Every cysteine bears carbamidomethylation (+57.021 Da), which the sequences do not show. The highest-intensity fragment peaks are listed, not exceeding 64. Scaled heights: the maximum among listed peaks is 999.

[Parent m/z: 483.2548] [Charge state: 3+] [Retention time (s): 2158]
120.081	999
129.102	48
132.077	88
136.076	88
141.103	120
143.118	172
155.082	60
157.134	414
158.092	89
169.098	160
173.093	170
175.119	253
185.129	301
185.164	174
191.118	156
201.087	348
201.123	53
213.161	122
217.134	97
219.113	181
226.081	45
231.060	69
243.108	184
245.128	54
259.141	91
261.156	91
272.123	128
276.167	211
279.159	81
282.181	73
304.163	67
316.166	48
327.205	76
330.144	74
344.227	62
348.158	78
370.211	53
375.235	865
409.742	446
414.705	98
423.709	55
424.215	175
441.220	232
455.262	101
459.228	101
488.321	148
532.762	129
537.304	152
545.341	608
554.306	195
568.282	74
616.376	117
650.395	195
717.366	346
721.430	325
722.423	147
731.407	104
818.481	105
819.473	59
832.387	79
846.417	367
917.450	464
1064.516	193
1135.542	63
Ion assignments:
y1: 175.119
y2: 276.167
y3: 375.235
y4: 488.321
y5: 545.341
y6: 616.376
y7: 731.407
b2: 213.161
b3: 327.205
b4: 455.262
b6: 717.366
b7: 832.387
y1-17: 158.092
y2-17: 259.141
a2: 185.164
int VT: 201.123
int DD: 231.060
int NQ: 243.108
Imm-F: 120.081
Candidates:
- VLNQFDDAGIVTR, probability 0.99
Precursor mass error: -2.8 ppm
Cleavages seen: 10 of 12
Source protein: Ferric uptake regulation protein (fur, P0A9B1)
Location: 58-70
Taxon: Escherichia coli
Measured neutral mass: 1446.743 Da
Looks chimeric with: FPAIIYGGK/2 at m/z 483.28, with b2 245.128, y3 261.156, b3 316.166, y5 537.304, y7 721.430, y8 818.481

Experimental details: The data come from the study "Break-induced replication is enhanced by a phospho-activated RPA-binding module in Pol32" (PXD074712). Species in the dataset: Escherichia coli and Saccharomyces cerevisiae. Conditions of this sample: material: recombinant Trx-Pol32 RBM (aa 248-264) fusion protein expressed in E. coli; treatment: in vitro kinase reaction with TAP-tagged Cka2. Digested with trypsin. Run on Orbitrap Exploris 480, fragmented with HCD.